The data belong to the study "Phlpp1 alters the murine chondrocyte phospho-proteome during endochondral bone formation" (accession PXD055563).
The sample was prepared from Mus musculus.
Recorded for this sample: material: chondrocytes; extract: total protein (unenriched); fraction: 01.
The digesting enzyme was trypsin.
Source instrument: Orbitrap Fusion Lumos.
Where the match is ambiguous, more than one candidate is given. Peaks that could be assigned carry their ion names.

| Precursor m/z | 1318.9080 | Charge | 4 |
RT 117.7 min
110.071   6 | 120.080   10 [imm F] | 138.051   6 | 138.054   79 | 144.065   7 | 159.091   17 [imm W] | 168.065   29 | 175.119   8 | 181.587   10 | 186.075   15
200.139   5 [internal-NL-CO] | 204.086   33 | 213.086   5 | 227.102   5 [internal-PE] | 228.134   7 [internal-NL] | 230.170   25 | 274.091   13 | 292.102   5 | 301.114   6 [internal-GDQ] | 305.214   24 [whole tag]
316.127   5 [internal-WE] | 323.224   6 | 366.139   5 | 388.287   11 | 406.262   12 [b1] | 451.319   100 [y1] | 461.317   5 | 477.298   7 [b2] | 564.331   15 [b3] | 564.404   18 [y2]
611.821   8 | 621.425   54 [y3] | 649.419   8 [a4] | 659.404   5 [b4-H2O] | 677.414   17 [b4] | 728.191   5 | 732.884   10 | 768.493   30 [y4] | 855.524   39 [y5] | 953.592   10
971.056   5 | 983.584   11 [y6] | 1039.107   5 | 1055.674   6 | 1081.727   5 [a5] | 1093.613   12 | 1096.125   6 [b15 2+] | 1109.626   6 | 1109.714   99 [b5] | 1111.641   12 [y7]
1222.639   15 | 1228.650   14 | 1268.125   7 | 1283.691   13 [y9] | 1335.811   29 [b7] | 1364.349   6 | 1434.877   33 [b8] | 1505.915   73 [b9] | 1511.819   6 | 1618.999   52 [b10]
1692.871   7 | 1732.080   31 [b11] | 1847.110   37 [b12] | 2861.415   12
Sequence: (+304.21)-TASIK(+304.21)PEVALLDTQDMENM(+15.99)SDDDGWEFVNLGDQQSFGIK(+304.21) (prob. 50%); alternatively (+304.21)-TASIK(+304.21)PEVALLDTQDM(+15.99)ENMSDDDGWEFVNLGDQQSFGIK(+304.21) (prob. 45%)
The site of the modification is ambiguous.
Taxon: Mus musculus
Observed mass: 5271.603 Da